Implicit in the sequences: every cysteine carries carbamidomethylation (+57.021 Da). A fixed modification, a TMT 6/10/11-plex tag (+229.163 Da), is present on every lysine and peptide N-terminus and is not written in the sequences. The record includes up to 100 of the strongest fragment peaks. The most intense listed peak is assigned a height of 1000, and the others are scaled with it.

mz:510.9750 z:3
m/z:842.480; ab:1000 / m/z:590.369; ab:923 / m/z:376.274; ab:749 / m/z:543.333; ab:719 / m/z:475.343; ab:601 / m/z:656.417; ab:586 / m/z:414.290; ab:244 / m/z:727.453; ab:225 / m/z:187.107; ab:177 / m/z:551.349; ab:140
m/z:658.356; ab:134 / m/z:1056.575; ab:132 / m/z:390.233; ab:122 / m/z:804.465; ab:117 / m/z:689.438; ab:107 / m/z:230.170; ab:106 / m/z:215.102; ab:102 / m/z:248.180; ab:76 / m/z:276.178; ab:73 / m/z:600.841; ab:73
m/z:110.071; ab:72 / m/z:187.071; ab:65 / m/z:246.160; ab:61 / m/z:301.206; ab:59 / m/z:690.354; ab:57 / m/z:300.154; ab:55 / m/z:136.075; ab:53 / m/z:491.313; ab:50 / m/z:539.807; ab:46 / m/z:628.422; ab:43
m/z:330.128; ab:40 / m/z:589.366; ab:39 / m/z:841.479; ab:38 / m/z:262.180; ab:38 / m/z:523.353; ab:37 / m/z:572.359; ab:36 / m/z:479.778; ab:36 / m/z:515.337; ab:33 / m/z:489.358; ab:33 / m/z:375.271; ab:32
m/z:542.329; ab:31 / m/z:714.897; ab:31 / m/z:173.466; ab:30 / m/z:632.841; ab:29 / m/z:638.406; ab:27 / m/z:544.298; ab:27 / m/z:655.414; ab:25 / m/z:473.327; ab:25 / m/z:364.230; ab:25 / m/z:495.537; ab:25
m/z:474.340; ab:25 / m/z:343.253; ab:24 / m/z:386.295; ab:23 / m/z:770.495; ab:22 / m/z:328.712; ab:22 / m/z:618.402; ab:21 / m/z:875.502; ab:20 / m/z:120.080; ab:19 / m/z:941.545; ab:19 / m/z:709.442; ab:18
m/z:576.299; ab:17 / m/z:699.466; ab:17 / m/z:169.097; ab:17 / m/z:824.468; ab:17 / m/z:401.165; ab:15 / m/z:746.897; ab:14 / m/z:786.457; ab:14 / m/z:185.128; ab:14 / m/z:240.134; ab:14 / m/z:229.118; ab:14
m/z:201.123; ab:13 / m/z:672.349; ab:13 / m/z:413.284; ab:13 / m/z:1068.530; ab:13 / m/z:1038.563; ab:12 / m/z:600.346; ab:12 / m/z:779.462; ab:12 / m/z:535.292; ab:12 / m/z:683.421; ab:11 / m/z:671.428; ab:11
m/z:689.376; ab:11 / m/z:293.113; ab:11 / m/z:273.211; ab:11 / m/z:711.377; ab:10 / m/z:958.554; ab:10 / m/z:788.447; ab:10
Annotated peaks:
y1: 376.274
y2: 475.343
y3: 590.369
y4: 689.438
y5: 804.465
y6: 875.502
b1: 301.206
b2: 414.290
b3: 543.333
b4: 656.417
b5: 727.453
b6: 842.480
b7: 941.545
b8: 1056.575
y3-H2O: 572.359
y4-H2O: 671.428
y5-H2O: 786.457
b4-H2O: 638.406
b5-H2O: 709.442
b6-H2O: 824.468
b8-H2O: 1038.563
a1: 273.211
a2: 386.295
a3: 515.337
a4: 628.422
internal LA: 185.128
internal AD: 187.071
internal DV-CO: 187.107
internal DV: 215.102
internal LAD: 300.154
internal DVD: 330.128
internal ADVD: 401.165
intact tag: 230.170
ID: ALELADVDVK
Posterior probability: 99%
Molecular formula: C63[13C]8H121N13[15N]2O21; Monoisotopic mass: 1529.9071 Da; Precursor mass error: -2.5 ppm; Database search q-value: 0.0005; Precursor neutral mass: 1529.903 Da

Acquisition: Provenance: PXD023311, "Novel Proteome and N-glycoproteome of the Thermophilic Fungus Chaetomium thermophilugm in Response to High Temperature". Species sampled: Thermochaetoides thermophila. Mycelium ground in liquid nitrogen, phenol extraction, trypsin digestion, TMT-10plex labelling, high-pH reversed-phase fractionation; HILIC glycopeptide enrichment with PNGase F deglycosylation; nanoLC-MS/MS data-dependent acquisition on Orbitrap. Sample details: strain: CGMCC 3.17990; material: mycelium; medium: CCM medium; time: 3 days growth; temperature: 30, 50 and 55 °C mixed in one TMT set; fraction: 11. The sample was digested using trypsin. Instrument and fragmentation method: Q Exactive Plus, HCD.